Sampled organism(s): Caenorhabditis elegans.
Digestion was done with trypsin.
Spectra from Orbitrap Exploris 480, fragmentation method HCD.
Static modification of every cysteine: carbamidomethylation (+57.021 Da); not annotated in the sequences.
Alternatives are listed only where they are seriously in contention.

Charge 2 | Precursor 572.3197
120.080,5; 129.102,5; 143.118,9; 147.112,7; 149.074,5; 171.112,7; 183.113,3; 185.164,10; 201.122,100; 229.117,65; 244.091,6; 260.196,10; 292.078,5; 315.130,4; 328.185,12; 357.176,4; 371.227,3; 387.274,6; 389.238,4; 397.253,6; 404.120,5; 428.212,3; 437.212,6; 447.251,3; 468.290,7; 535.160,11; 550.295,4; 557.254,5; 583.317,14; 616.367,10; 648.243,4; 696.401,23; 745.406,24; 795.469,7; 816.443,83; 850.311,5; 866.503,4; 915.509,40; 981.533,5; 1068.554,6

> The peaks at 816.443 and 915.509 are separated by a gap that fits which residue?
Observed 99.066, residue mass 99.068, matched to valine (V).

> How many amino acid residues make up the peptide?
Number of residues: 10.

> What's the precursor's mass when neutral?
It comes to 1142.625 Da, via (m/z − 1.00728) × 2.

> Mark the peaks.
{"a2": 201.122, "y7": 816.443, "b2": 229.117, "y8": 915.509, "y6": 745.406, "b3": 328.185, "y2": 260.196, "y5": 616.367, "internal VA-CO": 143.118, "y1": 147.112, "internal VA": 171.112, "internal EN": 244.091, "y1-H2O": 129.102, "y3": 389.238, "internal AEN": 315.130, "internal ENL": 357.176, "y3-H2O": 371.227, "internal AENL": 428.212}

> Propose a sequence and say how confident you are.
DLVAENLELK
Conf.: good, 90%

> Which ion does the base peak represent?
m/z 201.122 is assigned as a2, that is, the first 2 residues (DL), charge 1+, minus CO.